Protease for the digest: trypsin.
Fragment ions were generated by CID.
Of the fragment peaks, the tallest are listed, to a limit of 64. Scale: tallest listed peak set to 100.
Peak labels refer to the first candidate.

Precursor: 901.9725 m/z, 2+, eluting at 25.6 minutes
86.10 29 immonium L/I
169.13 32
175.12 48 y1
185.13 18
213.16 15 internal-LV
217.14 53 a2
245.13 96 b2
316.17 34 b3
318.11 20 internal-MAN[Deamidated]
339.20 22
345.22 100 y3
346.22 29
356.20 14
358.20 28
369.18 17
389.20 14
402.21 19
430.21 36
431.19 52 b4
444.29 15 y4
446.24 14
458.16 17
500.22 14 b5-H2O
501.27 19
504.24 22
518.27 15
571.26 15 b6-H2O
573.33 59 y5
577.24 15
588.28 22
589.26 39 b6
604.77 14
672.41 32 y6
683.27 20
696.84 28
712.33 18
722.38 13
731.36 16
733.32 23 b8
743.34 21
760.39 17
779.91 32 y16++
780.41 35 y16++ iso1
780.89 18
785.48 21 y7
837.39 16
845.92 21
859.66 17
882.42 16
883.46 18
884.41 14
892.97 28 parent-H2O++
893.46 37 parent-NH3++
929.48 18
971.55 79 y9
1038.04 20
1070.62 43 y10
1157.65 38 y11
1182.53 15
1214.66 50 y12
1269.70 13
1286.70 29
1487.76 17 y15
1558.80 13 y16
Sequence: LMAN[Deamidated]SAGSVADLVEVGIR - fairly high, 95%
Error: +3.4 ppm
Matched intensity: 59%
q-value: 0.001
Measured neutral mass: 1801.930 Da